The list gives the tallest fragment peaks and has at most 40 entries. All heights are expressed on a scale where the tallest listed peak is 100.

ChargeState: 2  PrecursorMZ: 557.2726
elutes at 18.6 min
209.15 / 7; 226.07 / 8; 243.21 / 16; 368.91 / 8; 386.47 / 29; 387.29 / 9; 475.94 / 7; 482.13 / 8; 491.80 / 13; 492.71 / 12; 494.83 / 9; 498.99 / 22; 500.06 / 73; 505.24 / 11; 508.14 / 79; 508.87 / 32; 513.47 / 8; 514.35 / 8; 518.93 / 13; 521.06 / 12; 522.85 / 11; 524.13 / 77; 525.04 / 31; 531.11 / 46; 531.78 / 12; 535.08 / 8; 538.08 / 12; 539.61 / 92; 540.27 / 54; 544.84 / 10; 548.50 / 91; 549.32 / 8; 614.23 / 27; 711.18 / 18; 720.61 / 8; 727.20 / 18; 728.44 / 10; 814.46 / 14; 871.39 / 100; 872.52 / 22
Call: NQGSINNPNR
Conf.: 99%
Next best: none close
Modified residues: none
Formula: C43H72N18O17
Calculated mass: 1112.5323 Da
Precursor error: -1.5 ppm
Bonds covered: 3 of 9
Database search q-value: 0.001
Source protein: VCP nuclear cofactor family member 2 (Vcf2, E9PZH0)
Position in protein: 54-63
Taxon: Mus musculus
Precursor neutral mass: 1112.531 Da
Order not shown by the fragments: N1-Q2, I5-R10
Identified fragments:
m/z 226.07: b2-NH3+
m/z 243.21: b2+
m/z 482.13: b5-H2O+ or y4-H2O+
m/z 500.06: y4+ or b5+
m/z 548.50: parent-H2O++
m/z 614.23: y5+ or b6+
m/z 711.18: b7-NH3+
m/z 727.20: y6+
m/z 814.46: y7+
m/z 871.39: y8+
m/z 872.52: y8+ M+1

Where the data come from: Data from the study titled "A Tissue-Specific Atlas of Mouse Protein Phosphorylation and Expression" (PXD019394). The sample originates from Mus musculus. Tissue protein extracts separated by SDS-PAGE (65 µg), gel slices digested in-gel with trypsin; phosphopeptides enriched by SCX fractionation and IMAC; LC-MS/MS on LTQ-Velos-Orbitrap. Digestion was done with trypsin. MS2 fragmentation method: CID. MS2 resolution: low (0.5 m/z tolerance).